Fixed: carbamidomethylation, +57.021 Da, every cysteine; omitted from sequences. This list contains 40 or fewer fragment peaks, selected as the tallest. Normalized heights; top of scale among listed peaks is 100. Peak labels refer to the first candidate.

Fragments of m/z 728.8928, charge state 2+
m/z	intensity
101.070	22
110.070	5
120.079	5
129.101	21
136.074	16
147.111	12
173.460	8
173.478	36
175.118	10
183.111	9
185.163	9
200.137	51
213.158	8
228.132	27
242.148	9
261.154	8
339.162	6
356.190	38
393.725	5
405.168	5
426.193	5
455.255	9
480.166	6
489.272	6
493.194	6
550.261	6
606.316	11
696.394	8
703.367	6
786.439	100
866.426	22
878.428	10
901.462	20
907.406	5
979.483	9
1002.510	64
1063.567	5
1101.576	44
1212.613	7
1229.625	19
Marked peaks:
y1 +R 175.118
y4 +NSL 489.272
y7 +PTV 786.439
y7^2 393.725
y8 +D 901.462
y9 +T 1002.510
y10 +V 1101.576
y11 +Q 1229.625
b2 +NL 228.132
b3 +Q 356.190
b4 +V 455.255
y11-NH3 1212.613
y11-H2O^2 606.316
b3-NH3 339.162
a2 200.137
internal-LQ 242.148
Imm-Q 101.070
Plausible peptides:
#1 NLQVTDPTVNSLR	99%
Mods: none
Formula: C61H105N19O22
Calculated mass: 1455.7682 Da
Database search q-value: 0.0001
Measured neutral mass: 1455.771 Da
Residues whose order the peaks leave open: N1-L2, P7-V9, N10-L12

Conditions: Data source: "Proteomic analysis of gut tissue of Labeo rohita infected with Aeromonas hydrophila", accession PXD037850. Sample species: Labeo rohita. Sample details: material: intestine tissue; treatment: vehicle (PBS injection); time: 48 hours post infection. The proteins underwent trypsin digestion. MS/MS on Orbitrap Fusion, fragmentation by HCD.